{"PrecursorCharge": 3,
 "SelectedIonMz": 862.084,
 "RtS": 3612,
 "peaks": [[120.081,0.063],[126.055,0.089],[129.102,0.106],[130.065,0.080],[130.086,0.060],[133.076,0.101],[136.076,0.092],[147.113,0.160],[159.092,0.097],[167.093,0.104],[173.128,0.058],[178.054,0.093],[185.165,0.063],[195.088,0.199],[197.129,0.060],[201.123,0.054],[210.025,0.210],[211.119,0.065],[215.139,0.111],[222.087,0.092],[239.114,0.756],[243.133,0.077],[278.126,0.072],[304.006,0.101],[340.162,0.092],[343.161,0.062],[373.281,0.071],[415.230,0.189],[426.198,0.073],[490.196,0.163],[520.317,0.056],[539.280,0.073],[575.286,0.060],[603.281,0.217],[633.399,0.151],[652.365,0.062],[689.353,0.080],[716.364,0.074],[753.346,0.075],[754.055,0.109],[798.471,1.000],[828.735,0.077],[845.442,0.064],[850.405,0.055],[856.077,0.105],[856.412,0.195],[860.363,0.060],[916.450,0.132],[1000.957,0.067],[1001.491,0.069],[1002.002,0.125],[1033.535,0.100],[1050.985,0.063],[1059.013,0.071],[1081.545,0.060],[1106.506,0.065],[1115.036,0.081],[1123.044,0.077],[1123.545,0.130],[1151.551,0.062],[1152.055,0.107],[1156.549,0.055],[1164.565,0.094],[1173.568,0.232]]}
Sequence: THTQDAVPLTLGQEFSGYVQQVK with a calcium ion in place of two protons (+37.947 Da); the site is not settled
Confidence: 0.40
Alternative assignments: none in contention
Neutral mass: 2583.230 Da
Peaks accounted for: y1+ = 147.113, y16++ = 916.450, y19++ = 1059.013, y20++ = 1123.044, y21++ = 1173.568, b2+ = 239.114, b3+ = 340.162, b7+ = 753.346, b8+ = 850.405, y1-H2O+ = 129.102, y1-NH3+ = 130.086, y21-H2O++ = 1164.565, a2+ = 211.119, parent-H2O+++ = 856.077, parent-NH3+++ = 856.412, F immonium = 120.081, Y immonium = 136.076, y20++ iso1 = 1123.545

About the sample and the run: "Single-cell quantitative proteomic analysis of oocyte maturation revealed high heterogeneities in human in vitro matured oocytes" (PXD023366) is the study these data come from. The origin of the sample is Homo sapiens. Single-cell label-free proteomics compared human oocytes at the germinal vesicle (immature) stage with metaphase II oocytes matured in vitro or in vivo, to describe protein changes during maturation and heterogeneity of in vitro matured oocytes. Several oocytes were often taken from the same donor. Recorded for this sample: material: oocyte (single cell); time: metaphase II; treatment: in vitro maturation. Digestion enzyme: trypsin. Fragment spectra were generated by HCD and measured on Q Exactive HF.